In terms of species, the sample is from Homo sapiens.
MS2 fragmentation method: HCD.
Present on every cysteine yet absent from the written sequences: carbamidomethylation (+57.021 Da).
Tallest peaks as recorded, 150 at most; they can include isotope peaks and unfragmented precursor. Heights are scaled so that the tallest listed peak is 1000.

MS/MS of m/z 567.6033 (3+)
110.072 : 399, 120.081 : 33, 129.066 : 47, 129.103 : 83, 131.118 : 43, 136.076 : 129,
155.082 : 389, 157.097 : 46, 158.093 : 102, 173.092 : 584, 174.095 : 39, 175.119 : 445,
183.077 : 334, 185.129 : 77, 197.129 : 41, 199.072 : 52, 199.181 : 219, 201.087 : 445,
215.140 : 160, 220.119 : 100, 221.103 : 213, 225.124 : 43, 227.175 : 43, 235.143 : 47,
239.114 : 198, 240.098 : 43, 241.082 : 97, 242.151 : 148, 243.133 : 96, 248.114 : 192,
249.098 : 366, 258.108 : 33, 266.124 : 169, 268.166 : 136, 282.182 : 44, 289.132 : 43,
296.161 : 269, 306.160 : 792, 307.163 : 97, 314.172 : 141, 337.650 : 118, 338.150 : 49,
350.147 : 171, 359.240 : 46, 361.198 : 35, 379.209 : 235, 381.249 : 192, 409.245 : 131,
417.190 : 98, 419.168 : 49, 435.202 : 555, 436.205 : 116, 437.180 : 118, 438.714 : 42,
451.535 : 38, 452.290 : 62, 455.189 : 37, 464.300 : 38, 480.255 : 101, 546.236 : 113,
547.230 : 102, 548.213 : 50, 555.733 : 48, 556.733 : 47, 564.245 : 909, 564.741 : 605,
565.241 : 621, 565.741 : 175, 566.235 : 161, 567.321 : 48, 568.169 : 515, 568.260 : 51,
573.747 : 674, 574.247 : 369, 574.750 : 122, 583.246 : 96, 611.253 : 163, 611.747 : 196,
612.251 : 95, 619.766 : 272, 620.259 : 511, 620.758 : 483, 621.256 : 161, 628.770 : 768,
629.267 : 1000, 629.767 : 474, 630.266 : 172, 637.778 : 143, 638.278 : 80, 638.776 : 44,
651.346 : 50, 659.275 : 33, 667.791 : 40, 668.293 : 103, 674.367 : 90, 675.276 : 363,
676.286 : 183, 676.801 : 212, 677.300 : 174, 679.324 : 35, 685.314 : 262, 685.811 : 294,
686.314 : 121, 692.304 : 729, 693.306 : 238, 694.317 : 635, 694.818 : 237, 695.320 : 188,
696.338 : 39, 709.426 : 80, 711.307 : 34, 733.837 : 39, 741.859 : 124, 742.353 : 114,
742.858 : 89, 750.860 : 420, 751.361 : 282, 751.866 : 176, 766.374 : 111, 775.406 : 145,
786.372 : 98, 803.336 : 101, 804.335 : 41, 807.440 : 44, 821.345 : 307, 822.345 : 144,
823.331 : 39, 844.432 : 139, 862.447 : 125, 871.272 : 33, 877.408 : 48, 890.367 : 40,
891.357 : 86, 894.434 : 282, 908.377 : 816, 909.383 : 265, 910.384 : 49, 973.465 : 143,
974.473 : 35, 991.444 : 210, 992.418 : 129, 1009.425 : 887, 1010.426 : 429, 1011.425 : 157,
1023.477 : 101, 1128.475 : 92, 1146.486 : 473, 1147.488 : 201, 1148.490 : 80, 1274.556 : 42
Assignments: y10-NH3 2+ 629.267; y4 564.245; y8 1009.425; y7 908.377; y2 306.160; y10-H2O 2+ 628.770; y5 692.304; y9 2+ 573.747; y11 2+ 694.317; a2 173.092; y3 435.202; y10-NH3 2+ iso1 629.767; y9 1146.486; y1 175.119; b2 201.087; y8 iso1 1010.426; y12 2+ 750.860; imm(H) 110.072; y9 2+ iso1 574.247; y5-NH3 675.276; b2-H2O 183.077; y6 821.345; y11-NH3 2+ 685.811; y12 2+ iso1 751.361; b3-H2O 296.161; y7 iso1 909.383; y11-H2O 2+ 685.314; y5 iso1 693.306; y11 2+ iso1 694.818; int(LQH) 379.209; int(LL-CO) 199.181; int(HT-H2O) 221.103; y9 iso1 1147.488; int(HT) 239.114; y11 2+ iso2 695.320; y12 2+ iso2 751.866; y10-NH3 2+ iso2 630.266; int(QH) 266.124; y8 iso2 1011.425; int(LQ) 242.151; b7-H2O 775.406; y6 iso1 822.345; y10 2+ 637.778; b3 314.172; b4-H2O 409.245; b8-H2O 862.447; y12-H2O 2+ 741.859; y9 2+ iso2 574.750; y11-NH3 2+ iso1 686.314; y5-H2O 2+ 337.650; y3 iso1 436.205; y4-H2O 546.236; y1-NH3 158.093; y6-H2O 803.336; int(LQHT) 480.255; y3-H2O 417.190; y13 2+ 786.372; y2 iso1 307.163; y9-H2O 1128.475; b6-H2O 674.367; y7-NH3 891.357; y10 2+ iso1 638.278; y9 iso2 1148.490; int(AL) 185.129; y7 iso2 910.384; y5-H2O 2+ iso1 338.150; y10 2+ iso2 638.776; int(LL) 227.175; y2-NH3 289.132; int(EQ-H2O) 240.098; y10 1274.556; y6-H2O iso1 804.335; y7-H2O 890.367; a2 iso1 174.095; int(HTSE) 455.189; int(EQ) 258.108
Sequence: EALLQHTSEQEEMR
Reliability: 99%
Modified residues: none; Bonds covered: 13 of 13; Protein match: Protein transport protein Sec16A (SEC16A, O15027); Residues the ladder does not order: none